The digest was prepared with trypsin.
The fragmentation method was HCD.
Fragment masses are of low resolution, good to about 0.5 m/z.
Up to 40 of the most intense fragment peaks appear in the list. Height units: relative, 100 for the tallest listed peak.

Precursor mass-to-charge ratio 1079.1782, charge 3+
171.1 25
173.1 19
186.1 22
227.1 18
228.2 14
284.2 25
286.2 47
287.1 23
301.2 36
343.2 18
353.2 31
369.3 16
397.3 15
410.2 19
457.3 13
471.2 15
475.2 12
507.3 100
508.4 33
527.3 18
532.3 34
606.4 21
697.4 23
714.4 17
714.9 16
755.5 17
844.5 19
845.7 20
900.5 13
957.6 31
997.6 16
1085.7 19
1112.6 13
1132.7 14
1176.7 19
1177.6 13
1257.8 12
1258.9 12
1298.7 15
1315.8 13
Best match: (cam)-KDPEGLFLQDNIVAEFSVDENGHM(ox)SATAK [outside chance]
Neutral mass: 3234.513 Da
Peak identities: b1 at 186.1, b2-NH3 at 284.2, b2 at 301.2, b4 at 527.3, y6-H2O at 606.4, b6 at 697.4, b12²⁺ at 714.4, y14²⁺ at 755.5, b7 at 844.5, b8 at 957.6, b9 at 1085.7, y11 at 1176.7, y11+i at 1177.6